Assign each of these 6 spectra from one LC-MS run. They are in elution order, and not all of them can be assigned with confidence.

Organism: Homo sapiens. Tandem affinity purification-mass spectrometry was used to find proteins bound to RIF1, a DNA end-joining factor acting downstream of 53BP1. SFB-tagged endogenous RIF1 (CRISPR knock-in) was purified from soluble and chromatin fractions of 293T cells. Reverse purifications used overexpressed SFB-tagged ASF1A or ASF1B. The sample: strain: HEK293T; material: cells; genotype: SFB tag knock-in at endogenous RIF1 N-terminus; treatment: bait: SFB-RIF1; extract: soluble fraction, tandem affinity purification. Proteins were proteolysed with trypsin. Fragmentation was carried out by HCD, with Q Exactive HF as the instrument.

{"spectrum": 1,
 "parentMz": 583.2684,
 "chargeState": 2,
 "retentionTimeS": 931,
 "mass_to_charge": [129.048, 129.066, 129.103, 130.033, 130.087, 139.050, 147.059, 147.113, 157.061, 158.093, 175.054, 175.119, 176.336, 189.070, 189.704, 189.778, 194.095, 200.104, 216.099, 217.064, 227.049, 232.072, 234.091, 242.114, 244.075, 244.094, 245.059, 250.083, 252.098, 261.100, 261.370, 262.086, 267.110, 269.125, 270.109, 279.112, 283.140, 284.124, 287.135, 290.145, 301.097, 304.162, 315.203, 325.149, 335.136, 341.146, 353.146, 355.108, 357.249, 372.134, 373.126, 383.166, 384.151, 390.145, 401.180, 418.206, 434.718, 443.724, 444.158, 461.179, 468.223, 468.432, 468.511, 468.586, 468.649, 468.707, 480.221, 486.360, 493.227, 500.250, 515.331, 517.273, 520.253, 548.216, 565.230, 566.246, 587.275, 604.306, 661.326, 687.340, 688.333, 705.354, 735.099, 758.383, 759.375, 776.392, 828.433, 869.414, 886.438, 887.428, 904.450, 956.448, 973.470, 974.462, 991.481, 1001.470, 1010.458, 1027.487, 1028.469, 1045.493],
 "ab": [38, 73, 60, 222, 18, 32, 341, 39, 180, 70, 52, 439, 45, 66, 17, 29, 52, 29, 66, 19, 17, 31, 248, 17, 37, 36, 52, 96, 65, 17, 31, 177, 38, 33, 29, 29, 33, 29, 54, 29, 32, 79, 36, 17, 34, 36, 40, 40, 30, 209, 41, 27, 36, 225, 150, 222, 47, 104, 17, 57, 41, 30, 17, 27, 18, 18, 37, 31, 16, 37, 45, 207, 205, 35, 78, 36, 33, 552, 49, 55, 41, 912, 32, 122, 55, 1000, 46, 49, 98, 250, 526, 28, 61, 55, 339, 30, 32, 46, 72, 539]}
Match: C[+71.0371]SQATSVNER
Confidence in the match: 0.90
Peak annotations: [(147.059, "a1"), (158.093, "y1-NH3"), (175.119, "y1"), (200.104, "internal QA"), (216.099, "internal SQ"), (234.091, "a2"), (244.075, "b2-H2O"), (244.094, "internal NE"), (262.086, "b2"), (287.135, "y2-NH3"), (304.162, "y2"), (372.134, "b3-H2O"), (390.145, "b3"), (401.180, "y3-NH3"), (418.206, "y3"), (443.724, "y8-H2O++"), (444.158, "b4-NH3"), (461.179, "b4"), (500.250, "y4-NH3"), (517.273, "y4"), (587.275, "y5-NH3"), (604.306, "y5"), (687.340, "y6-H2O"), (688.333, "y6-NH3"), (705.354, "y6"), (758.383, "y7-H2O"), (776.392, "y7"), (886.438, "y8-H2O"), (887.428, "y8-NH3"), (904.450, "y8"), (973.470, "y9-H2O"), (974.462, "y9-NH3"), (991.481, "y9")]

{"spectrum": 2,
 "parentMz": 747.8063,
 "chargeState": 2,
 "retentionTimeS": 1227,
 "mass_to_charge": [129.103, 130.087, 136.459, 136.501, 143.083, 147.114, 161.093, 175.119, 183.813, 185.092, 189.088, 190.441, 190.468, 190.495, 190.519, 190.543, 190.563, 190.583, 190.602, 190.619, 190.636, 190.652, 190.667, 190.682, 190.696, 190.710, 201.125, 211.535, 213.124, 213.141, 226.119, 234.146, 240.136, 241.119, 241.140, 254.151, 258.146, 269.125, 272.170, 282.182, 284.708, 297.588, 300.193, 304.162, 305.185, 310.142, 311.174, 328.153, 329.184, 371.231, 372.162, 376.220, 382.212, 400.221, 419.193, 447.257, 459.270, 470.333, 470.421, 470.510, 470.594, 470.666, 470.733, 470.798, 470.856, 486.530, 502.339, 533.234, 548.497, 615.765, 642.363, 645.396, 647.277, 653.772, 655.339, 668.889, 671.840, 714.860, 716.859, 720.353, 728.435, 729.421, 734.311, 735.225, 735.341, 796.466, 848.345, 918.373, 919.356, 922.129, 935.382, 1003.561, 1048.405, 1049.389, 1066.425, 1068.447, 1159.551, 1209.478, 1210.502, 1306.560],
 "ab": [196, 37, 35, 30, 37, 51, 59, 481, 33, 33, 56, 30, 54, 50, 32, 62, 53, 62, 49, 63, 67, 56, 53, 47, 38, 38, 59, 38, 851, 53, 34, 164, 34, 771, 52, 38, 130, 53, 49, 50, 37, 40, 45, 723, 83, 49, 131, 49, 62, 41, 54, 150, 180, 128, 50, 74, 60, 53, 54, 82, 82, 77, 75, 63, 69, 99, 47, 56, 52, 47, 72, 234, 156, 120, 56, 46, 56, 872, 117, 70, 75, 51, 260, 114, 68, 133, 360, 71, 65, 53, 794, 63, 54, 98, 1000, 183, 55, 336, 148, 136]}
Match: TSPE[+14.0157]MSNSNNDER
Confidence in the match: 0.90
Calculated monoisotopic mass: 1493.6052 Da
Intensity explained: 38%
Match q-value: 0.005
Peak annotations: [(161.093, "a2"), (175.119, "y1"), (189.088, "b2"), (258.146, "a3"), (304.162, "y2"), (310.142, "internal SPE[+14.0157]-H2O"), (328.153, "internal SPE[+14.0157]"), (372.162, "internal PE[+14.0157]M"), (419.193, "y3"), (533.234, "y4"), (647.277, "b6"), (653.772, "y11++"), (734.311, "y6"), (848.345, "b8"), (935.382, "y8"), (1048.405, "y9-H2O"), (1049.389, "y9-NH3"), (1066.425, "y9"), (1209.478, "y10")]

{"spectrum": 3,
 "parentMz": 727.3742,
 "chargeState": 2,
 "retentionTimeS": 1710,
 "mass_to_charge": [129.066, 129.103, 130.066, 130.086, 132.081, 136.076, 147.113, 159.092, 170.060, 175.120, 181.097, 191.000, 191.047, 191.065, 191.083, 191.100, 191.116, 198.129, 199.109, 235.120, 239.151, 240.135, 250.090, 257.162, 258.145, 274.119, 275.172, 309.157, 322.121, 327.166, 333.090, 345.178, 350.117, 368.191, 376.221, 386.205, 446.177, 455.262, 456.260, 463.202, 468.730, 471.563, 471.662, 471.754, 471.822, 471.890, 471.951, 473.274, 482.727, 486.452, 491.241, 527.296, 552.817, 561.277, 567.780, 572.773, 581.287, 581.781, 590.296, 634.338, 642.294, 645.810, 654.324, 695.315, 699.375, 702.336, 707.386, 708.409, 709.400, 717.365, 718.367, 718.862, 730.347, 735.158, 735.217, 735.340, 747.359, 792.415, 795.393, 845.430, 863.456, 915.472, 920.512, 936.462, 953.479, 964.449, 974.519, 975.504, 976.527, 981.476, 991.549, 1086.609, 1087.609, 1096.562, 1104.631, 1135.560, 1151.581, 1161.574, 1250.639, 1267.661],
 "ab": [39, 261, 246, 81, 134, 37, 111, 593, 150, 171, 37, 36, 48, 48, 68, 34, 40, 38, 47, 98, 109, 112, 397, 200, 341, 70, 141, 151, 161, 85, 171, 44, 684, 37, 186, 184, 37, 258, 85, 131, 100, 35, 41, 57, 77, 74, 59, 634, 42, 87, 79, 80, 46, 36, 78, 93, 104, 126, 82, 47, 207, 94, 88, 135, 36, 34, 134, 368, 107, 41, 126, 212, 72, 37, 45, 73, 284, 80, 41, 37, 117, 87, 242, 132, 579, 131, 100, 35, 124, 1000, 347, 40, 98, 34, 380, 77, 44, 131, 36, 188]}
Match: WM[+31.9898]LAGRPHPTQK
Confidence in the match: 0.90
Calculated monoisotopic mass: 1452.7296 Da
Intensity explained: 64%
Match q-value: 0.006
Peak annotations: [(129.066, "internal AG"), (129.103, "y1-H2O"), (130.086, "y1-NH3"), (147.113, "y1"), (159.092, "immonium W"), (181.097, "internal PT-H2O"), (199.109, "internal PT"), (235.120, "internal PH"), (257.162, "y2-H2O"), (258.145, "y2-NH3"), (275.172, "y2"), (309.157, "internal PTQ-H2O"), (322.121, "a2"), (327.166, "internal PTQ"), (350.117, "b2"), (376.221, "y3"), (455.262, "y4-H2O"), (463.202, "b3"), (473.274, "y4"), (482.727, "b8-NH3++"), (491.241, "b8++"), (552.817, "y10++"), (561.277, "internal PHPTQ"), (581.287, "b10-H2O++"), (581.781, "b10-NH3++"), (590.296, "b10++"), (634.338, "y11++"), (645.810, "b11-NH3++"), (654.324, "b11++"), (707.386, "y6"), (718.367, "precursor-H2O++"), (718.862, "precursor-NH3++"), (747.359, "b6"), (920.512, "y8"), (953.479, "a8"), (964.449, "b8-NH3"), (974.519, "y9-NH3"), (981.476, "b8"), (991.549, "y9"), (1086.609, "y10-H2O"), (1087.609, "y10-NH3"), (1104.631, "y10"), (1161.574, "b10-H2O"), (1250.639, "y11-NH3"), (1267.661, "y11")]

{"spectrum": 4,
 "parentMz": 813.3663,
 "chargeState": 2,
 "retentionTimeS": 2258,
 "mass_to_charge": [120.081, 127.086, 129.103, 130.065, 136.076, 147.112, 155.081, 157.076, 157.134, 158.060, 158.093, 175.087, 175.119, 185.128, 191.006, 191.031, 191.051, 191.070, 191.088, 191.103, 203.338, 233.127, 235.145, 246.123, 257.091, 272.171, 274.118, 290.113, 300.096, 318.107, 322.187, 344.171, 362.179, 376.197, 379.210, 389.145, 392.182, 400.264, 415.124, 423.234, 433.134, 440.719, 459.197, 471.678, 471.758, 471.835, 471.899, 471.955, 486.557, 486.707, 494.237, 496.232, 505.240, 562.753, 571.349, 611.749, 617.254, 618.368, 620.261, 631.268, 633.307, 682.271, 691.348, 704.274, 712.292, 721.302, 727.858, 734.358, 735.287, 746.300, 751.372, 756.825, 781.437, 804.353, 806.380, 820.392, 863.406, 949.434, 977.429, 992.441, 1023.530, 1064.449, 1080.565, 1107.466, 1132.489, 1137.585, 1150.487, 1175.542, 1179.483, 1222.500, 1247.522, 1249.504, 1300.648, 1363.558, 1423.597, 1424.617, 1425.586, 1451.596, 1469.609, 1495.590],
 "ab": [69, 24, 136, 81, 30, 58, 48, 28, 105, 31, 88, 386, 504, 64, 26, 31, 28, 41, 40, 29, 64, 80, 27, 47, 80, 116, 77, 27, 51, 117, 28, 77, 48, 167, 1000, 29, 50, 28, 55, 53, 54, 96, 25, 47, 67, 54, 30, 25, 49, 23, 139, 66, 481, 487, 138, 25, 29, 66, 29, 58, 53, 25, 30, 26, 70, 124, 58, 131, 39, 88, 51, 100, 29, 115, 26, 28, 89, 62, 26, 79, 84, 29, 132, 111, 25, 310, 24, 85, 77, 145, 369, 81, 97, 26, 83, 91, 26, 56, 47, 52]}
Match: IAW[+15.9949]DDEETRDGFR
Confidence in the match: 0.90
Calculated monoisotopic mass: 1624.7118 Da
Intensity explained: 59%
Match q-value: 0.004
Peak annotations: [(120.081, "immonium F"), (157.134, "a2"), (158.093, "y1-NH3"), (175.119, "y1"), (185.128, "b2"), (246.123, "internal AW[+15.9949]-CO"), (274.118, "internal AW[+15.9949]"), (290.113, "internal W[+15.9949]D-CO"), (318.107, "internal W[+15.9949]D"), (322.187, "y2"), (362.179, "y3-NH3"), (376.197, "y6++"), (379.210, "y3"), (389.145, "internal AW[+15.9949]D"), (433.134, "internal W[+15.9949]DD"), (440.719, "y7++"), (494.237, "y4"), (496.232, "y8-H2O++"), (505.240, "y8++"), (562.753, "y9++"), (611.749, "y10-NH3++"), (617.254, "b5"), (620.261, "y10++"), (633.307, "y5-NH3"), (712.292, "y11-H2O++"), (721.302, "y11++"), (734.358, "y6-NH3"), (746.300, "b6"), (756.825, "y12++"), (804.353, "precursor-H2O++"), (863.406, "y7-NH3"), (992.441, "y8-NH3"), (1107.466, "y9-NH3"), (1132.489, "b9"), (1222.500, "y10-NH3"), (1247.522, "b10"), (1423.597, "y11-H2O"), (1451.596, "b12"), (1495.590, "y12-NH3")]

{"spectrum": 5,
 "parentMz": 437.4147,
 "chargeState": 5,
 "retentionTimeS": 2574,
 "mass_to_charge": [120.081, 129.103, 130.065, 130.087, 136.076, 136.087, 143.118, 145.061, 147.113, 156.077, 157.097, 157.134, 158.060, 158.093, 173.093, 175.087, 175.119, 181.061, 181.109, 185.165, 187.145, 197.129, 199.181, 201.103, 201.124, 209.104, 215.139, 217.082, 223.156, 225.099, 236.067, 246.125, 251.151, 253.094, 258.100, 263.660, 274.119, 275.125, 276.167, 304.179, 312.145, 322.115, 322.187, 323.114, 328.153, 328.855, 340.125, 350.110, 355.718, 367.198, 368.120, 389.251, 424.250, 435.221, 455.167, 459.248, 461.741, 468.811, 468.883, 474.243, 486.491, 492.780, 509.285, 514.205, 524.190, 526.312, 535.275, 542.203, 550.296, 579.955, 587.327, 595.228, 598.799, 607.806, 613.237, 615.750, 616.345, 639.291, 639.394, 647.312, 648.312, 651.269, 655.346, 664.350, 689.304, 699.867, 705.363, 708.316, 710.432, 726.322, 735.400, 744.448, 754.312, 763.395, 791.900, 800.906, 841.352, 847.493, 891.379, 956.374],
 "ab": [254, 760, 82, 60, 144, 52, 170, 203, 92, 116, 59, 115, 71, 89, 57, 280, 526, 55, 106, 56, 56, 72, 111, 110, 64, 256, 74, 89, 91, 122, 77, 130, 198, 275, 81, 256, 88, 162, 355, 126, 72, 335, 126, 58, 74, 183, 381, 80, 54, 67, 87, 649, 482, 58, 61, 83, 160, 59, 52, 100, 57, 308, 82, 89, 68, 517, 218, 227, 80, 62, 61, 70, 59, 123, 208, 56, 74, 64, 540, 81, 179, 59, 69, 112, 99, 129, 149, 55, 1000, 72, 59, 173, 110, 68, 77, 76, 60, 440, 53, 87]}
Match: SGVSDHW[+15.9949]ALDDHHALHLTR
Confidence in the match: 0.70
Other candidates: another sequence or form [0.30]
Peak annotations: [(129.103, "internal GV-CO"), (145.061, "b2"), (157.097, "internal GV"), (158.093, "y1-NH3"), (175.119, "y1"), (181.109, "internal HA-CO"), (187.145, "internal LT-CO"), (197.129, "internal LT-H2O"), (209.104, "internal HA"), (215.139, "internal LT"), (223.156, "internal LH-CO"), (225.099, "internal DH-CO"), (246.125, "internal W[+15.9949]A-CO"), (251.151, "internal LH"), (253.094, "internal DH"), (263.660, "y4++"), (274.119, "internal W[+15.9949]A"), (275.125, "internal HH"), (276.167, "y2"), (322.115, "internal SDH-H2O"), (322.187, "internal HAL"), (328.855, "y8+++"), (340.125, "internal SDH"), (355.718, "y6++"), (367.198, "y9+++"), (368.120, "internal DDH"), (389.251, "y3"), (424.250, "y7++"), (455.167, "internal DHW[+15.9949]"), (459.248, "internal HHAL"), (492.780, "y8++"), (509.285, "y4-NH3"), (526.312, "y4"), (542.203, "internal SDHW[+15.9949]"), (550.296, "y9++"), (579.955, "y14+++"), (598.799, "y10-H2O++"), (607.806, "y10++"), (639.394, "y5"), (647.312, "y16+++"), (655.346, "y11-H2O++"), (664.350, "y11++"), (699.867, "y12++"), (710.432, "y6"), (791.900, "y13-H2O++"), (800.906, "y13++"), (847.493, "y7")]

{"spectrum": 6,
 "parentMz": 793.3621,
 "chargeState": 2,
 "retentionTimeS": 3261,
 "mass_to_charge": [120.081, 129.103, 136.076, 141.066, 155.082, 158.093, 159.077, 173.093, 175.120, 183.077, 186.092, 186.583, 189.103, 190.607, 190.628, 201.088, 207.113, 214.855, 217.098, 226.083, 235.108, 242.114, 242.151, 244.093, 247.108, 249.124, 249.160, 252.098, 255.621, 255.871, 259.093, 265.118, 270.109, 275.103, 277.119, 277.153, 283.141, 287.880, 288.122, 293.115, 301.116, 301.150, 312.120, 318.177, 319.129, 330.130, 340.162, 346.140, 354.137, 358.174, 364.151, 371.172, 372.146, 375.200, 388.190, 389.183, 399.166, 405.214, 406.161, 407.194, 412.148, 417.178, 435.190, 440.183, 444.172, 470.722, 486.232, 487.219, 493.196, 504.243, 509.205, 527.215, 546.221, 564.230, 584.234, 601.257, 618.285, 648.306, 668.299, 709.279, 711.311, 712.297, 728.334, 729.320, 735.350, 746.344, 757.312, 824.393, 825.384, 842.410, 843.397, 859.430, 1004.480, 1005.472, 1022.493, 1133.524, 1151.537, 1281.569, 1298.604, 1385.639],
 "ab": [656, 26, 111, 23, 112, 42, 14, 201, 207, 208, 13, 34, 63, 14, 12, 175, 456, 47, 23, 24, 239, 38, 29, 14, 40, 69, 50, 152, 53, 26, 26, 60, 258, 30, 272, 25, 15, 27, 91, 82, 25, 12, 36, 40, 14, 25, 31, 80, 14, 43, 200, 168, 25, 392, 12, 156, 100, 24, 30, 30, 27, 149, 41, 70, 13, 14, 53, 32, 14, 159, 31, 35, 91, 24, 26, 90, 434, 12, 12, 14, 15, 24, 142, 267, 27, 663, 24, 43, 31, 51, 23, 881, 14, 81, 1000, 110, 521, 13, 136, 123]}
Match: EASFEYLQNEGE[+14.0157]R
Confidence in the match: 0.90
Calculated monoisotopic mass: 1584.7056 Da
Intensity explained: 85%
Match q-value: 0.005
Peak annotations: [(120.081, "immonium F"), (136.076, "immonium Y"), (141.066, "internal AS-H2O"), (158.093, "y1-NH3"), (159.077, "internal AS"), (173.093, "a2"), (175.120, "y1"), (183.077, "b2-H2O"), (201.088, "b2"), (207.113, "internal SF-CO"), (217.098, "internal SF-H2O"), (226.083, "internal NE-H2O"), (235.108, "internal SF"), (242.151, "internal LQ"), (244.093, "internal NE"), (249.124, "internal FE-CO"), (265.118, "internal EY-CO"), (270.109, "b3-H2O"), (275.103, "internal EY-H2O"), (277.119, "internal FE"), (288.122, "b3"), (293.115, "internal EY"), (301.116, "internal NEG"), (301.150, "y2-NH3"), (312.120, "internal EGE[+14.0157]-H2O"), (318.177, "y2"), (330.130, "internal EGE[+14.0157]"), (346.140, "internal SFE-H2O"), (358.174, "y3-NH3"), (364.151, "internal SFE"), (375.200, "y3"), (405.214, "internal YLQ"), (407.194, "a4"), (417.178, "b4-H2O"), (435.190, "b4"), (440.183, "internal FEY"), (444.172, "internal NEGE[+14.0157]"), (486.232, "y4-H2O"), (487.219, "y4-NH3"), (504.243, "y4"), (527.215, "internal SFEY"), (546.221, "b5-H2O"), (564.230, "b5"), (601.257, "y5-NH3"), (618.285, "y5"), (709.279, "b6-H2O"), (728.334, "y6-H2O"), (729.320, "y6-NH3"), (746.344, "y6"), (842.410, "y7-NH3"), (859.430, "y7"), (1004.480, "y8-H2O"), (1005.472, "y8-NH3"), (1022.493, "y8"), (1133.524, "y9-H2O"), (1151.537, "y9"), (1281.569, "y10-NH3"), (1298.604, "y10"), (1385.639, "y11")]